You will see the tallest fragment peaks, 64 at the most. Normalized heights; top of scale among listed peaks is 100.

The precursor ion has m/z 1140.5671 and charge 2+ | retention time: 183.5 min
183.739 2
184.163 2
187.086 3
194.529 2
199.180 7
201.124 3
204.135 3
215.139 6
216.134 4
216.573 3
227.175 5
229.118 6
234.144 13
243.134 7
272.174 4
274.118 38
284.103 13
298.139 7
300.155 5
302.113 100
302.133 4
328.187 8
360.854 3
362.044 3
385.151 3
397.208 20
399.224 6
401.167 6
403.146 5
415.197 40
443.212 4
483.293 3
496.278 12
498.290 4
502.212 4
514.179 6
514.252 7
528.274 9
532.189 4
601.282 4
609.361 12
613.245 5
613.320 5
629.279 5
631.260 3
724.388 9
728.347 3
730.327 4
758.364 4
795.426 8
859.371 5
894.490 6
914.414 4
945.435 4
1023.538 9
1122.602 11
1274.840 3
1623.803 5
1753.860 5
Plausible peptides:
  DWIIETDADVVEVADLVYSK (prob. 0.99)
PTMs: none; Formula: C103H158N22O36; Theoretical neutral mass: 2279.1209 Da; Error: -0.6 ppm; Intensity explained: 75%; Bonds covered: 13 of 19; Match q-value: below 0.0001; Species: Chlorobaculum tepidum; Precursor neutral mass: 2279.120 Da; Order taken from the database: D1-W2, I4-E5, D7-V10, S19-K20
Ion assignments:
183.739 2 <?>
184.163 2 <?>
187.086 3 <?>
194.529 2 <?>
199.180 7 <internal II-CO>
201.124 3 <internal VE-CO>
204.135 3 <?>
215.139 6 <internal IE-CO>
216.134 4 <y2-H2O>
216.573 3 <?>
227.175 5 <internal II>
229.118 6 <internal VE>
234.144 13 <y2>
243.134 7 <internal IE>
272.174 4 <?>
274.118 38 <a2>
284.103 13 <b2-H2O>
298.139 7 <?>
300.155 5 <internal EVA>
302.113 100 <b2>
302.133 4 <?>
328.187 8 <internal VVE>
360.854 3 <?>
362.044 3 <?>
385.151 3 <?>
397.208 20 <y3>
399.224 6 <internal VEVA>
401.167 6 <internal DADV>
403.146 5 <internal TDAD>
415.197 40 <b3>
443.212 4 <internal DVVE>
483.293 3 <?>
496.278 12 <y4>
498.290 4 <?>
502.212 4 <?>
514.179 6 <?>
514.252 7 <?>
528.274 9 <?>
532.189 4 <?>
601.282 4 <?>
609.361 12 <y5>
613.245 5 <?>
613.320 5 <?>
629.279 5 <?>
631.260 3 <?>
724.388 9 <y6>
728.347 3 <?>
730.327 4 <?>
758.364 4 <b6>
795.426 8 <y7>
859.371 5 <?>
894.490 6 <y8>
914.414 4 <?>
945.435 4 <?>
1023.538 9 <y9>
1122.602 11 <y10>
1274.840 3 <?>
1623.803 5 <y15>
1753.860 5 <?>

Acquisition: Sample organism: Chlorobaculum tepidum TLS. Sample conditions: material: whole cell lysate; time: 20 hours post incubation. Digested with trypsin. Fragmentation = HCD.